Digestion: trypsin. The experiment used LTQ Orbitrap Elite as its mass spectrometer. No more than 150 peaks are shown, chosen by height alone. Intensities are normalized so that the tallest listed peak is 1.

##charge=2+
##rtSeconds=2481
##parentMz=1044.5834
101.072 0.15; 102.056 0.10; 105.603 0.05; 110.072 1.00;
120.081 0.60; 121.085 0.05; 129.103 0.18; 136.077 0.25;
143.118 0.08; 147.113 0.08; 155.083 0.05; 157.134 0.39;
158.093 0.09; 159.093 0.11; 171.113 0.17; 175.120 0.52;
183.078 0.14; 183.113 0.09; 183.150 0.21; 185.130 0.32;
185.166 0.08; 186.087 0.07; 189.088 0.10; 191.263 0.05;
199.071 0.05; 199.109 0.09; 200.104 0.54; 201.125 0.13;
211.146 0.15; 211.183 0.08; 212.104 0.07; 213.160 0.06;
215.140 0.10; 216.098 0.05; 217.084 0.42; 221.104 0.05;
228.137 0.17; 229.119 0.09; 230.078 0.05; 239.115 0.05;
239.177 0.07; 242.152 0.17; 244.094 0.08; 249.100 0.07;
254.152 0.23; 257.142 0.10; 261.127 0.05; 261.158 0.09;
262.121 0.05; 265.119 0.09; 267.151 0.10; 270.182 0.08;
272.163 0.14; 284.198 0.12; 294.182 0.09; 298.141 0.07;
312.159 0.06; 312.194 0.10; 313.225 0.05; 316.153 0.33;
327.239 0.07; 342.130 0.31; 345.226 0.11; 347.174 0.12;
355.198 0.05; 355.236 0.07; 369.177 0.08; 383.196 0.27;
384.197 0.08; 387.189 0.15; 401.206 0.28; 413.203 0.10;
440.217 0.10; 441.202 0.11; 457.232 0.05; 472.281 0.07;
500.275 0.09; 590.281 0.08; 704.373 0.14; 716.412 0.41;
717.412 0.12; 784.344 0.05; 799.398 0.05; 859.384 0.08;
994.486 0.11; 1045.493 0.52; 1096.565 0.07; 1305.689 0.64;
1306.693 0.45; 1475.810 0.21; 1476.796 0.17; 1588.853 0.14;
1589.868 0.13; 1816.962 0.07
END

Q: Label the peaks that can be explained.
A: [(175.120, "y1"), (716.412, "y6"), (1305.689, "y11"), (1475.810, "y13"), (185.130, "b2"), (272.163, "b3"), (401.206, "b4"), (500.275, "b5"), (158.093, "y1-NH3"), (254.152, "b3-H2O"), (383.196, "b4-H2O"), (157.134, "a2"), (472.281, "a5"), (270.182, "internal-VIG"), (284.198, "internal-IGL"), (294.182, "internal-PLT-H2O"), (298.141, "internal-SEV-H2O"), (312.194, "internal-PLT"), (316.153, "internal-SEV"), (101.072, "Q immonium"), (102.056, "E immonium"), (136.077, "Y immonium"), (384.197, "b4-H2O M+1"), (717.412, "y6 M+1"), (1306.693, "y11 M+1")]

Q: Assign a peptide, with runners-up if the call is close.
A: AISEVIGLPLTYDNLSQVR, high

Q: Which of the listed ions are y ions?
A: y1, y6, y11 and y13.

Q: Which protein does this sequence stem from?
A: NADH-ubiquinone oxidoreductase 75 kDa subunit, mitochondrial (CSKR_102088, A0A419PMB0, Clonorchis sinensis), residues 668 to 686 (other genes whose proteins hold it: 1).